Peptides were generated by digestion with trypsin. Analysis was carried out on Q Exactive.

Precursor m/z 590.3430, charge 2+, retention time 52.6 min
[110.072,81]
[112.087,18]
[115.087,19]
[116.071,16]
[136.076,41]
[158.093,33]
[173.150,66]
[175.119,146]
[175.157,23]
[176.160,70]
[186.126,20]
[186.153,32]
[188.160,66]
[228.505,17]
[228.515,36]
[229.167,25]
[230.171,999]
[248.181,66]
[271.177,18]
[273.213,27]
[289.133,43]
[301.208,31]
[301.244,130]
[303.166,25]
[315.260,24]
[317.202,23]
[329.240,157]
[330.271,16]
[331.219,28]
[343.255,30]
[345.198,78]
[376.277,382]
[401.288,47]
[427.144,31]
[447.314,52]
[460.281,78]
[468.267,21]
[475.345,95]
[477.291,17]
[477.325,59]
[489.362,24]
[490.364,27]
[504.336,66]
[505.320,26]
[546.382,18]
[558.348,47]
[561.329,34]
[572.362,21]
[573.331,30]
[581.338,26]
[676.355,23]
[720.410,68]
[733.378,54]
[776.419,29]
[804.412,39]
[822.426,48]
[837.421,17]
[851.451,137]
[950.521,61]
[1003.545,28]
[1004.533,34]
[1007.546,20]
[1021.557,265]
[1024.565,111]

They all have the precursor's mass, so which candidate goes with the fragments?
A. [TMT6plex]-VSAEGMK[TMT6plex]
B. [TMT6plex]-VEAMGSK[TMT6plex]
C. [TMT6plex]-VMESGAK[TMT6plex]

[TMT6plex]-VMESGAK[TMT6plex], candidate C. Matched b and y ions stand at 4 for A, 4 for B and 10 for C.

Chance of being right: 0.95
Peaks accounted for:
m/z 230.171: tag ion
m/z 301.244: a1
m/z 329.240: b1
m/z 376.277: y1
m/z 447.314: y2
m/z 460.281: b2
m/z 504.336: y3
m/z 561.329: a3
m/z 581.338: parent-H2O^2+
m/z 676.355: b4
m/z 720.410: y5
m/z 733.378: b5
m/z 776.419: a6
m/z 804.412: b6
m/z 851.451: y6